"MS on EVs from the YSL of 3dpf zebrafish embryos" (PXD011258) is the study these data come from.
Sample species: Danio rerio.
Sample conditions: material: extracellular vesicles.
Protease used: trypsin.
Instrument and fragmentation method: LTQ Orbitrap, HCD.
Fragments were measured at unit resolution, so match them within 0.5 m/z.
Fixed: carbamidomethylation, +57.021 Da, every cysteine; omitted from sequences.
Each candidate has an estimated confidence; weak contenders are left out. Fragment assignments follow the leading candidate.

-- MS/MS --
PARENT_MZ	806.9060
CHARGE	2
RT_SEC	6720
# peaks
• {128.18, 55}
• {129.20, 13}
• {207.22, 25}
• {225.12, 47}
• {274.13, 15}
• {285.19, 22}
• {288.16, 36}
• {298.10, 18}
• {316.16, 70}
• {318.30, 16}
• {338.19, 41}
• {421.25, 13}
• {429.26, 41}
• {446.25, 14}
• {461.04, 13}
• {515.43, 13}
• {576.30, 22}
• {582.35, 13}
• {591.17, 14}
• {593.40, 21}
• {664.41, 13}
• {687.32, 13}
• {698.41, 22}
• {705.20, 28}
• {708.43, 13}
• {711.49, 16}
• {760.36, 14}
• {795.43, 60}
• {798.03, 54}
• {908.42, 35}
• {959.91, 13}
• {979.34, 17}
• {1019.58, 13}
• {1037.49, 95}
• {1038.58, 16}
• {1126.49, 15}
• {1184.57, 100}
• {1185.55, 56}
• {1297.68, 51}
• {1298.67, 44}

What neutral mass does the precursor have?
Computed: 1611.797 Da. Method: (m/z − 1.00728) × 2.

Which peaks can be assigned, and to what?
y10 at 1184.57 | y9 at 1037.49 | b2 at 316.16 | y7 at 795.43 | y10 iso1 at 1185.55 | a1 at 128.18 | parent-H2O++ at 798.03 | y11 at 1297.68 | y11 iso1 at 1298.67 | b3 at 429.26 | a2 at 288.16 | y8 at 908.42 | b5 at 705.20 | b4 at 576.30 | y5 at 593.40 | b2-H2O at 298.10 | y3 at 318.30 | y9 iso1 at 1038.58 | y4 at 446.25 | b5-H2O at 687.32 | y6 at 708.43 | y9-H2O at 1019.58

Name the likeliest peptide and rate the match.
[Acetyl]-ICLFELSDFKGNK, 85%; or something unlisted, 15%

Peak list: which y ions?
y3, y4, y5, y6, y7, y8, y9, y10 and y11.

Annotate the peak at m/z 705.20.
The peak at m/z 705.20 is b5: the first 5 residues (ICLFE), charge 1+.